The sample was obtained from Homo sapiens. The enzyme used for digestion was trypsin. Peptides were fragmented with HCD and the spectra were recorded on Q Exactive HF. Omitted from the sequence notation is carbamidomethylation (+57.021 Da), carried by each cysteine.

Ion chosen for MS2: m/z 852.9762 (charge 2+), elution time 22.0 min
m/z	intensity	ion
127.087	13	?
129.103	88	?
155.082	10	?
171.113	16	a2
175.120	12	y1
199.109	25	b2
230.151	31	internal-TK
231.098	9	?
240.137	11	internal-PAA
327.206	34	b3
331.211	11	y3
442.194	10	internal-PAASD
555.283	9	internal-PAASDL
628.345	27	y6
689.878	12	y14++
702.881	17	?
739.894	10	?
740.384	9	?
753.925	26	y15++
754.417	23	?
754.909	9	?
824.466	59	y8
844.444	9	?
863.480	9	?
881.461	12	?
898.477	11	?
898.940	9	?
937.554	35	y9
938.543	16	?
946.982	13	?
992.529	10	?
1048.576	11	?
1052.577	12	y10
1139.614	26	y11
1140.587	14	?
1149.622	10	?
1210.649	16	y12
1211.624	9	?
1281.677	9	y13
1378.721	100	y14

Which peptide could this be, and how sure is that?
PTKPAASDLPVPAEGVR
Probability: 99%

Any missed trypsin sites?
Count: 0.

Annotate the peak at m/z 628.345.
m/z 628.345: y6, the last 6 residues (PAEGVR), charge 1+.

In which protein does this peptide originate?
Caldesmon (CALD1, Q05682), residues 694 to 710.

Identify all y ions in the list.
y1, y3, y6, y8, y9, y10, y11, y12, y13, y14 and y15.